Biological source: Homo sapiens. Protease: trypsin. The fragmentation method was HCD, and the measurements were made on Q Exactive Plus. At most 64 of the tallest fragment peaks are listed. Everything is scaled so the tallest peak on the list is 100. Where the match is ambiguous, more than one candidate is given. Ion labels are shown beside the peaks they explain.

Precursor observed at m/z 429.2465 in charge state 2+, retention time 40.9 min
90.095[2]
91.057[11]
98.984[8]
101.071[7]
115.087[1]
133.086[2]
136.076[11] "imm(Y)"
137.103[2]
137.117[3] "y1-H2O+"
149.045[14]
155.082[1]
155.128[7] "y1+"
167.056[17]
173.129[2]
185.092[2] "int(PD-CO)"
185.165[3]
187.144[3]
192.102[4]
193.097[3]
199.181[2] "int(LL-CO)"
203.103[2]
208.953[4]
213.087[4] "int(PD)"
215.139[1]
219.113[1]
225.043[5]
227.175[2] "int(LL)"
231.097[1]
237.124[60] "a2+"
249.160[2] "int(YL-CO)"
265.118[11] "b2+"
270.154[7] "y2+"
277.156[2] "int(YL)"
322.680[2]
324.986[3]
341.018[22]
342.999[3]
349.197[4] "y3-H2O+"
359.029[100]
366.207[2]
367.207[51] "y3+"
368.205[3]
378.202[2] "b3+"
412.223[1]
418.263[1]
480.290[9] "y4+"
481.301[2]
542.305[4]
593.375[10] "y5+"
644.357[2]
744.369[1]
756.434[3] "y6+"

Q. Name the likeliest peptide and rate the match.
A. TYLLPDK[Label:13C(6)15N(2)]
How sure: 0.99

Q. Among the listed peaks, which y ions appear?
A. y1, y2, y3, y4, y5 and y6.

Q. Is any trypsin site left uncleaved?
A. Count: 0.

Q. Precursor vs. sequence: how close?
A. Since the calculated m/z is 429.2466, the error works out to -0.1 ppm.